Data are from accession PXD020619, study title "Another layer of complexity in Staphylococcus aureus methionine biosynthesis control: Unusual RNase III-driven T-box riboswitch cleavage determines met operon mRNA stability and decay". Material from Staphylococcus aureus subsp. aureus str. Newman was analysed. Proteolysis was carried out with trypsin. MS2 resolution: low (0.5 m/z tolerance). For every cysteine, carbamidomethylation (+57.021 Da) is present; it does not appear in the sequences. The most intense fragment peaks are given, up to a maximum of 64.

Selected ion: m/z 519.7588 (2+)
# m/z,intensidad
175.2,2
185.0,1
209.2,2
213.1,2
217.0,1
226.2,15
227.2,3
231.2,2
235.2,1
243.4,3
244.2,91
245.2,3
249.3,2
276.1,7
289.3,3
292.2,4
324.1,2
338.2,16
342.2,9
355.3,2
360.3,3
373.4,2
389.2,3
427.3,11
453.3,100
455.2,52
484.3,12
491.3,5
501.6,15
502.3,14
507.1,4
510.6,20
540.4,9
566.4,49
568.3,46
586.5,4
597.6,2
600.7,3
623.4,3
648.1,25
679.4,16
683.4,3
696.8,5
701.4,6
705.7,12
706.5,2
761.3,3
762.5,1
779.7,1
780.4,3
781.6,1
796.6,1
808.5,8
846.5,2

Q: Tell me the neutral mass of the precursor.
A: The m/z less the proton mass (1.00728), all multiplied by 2, is 1037.503 Da.

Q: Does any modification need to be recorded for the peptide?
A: Nope.

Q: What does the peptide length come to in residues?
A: Length: 8 residues.

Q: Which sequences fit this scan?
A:
1) ETELIDYR - 99%

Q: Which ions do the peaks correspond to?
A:
mz,ion
453.3,y3
455.2,b4-H2O or y7++
566.4,y4
568.3,b5-H2O
510.6,parent-H2O++
338.2,y2
679.4,y5
342.2,b3-H2O
808.5,y6
701.4,b6
586.5,b5
683.4,b6-H2O
360.3,b3
213.1,b2-H2O
846.5,b7-H2O
175.2,y1

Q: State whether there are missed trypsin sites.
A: No.

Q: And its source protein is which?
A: 2-isopropylmalate synthase (leuA, A6QIQ3), residues 443 to 450.

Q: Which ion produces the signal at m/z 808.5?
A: The ion at m/z 808.5 is y6, corresponding to the last 6 residues (ELIDYR), charge 1+.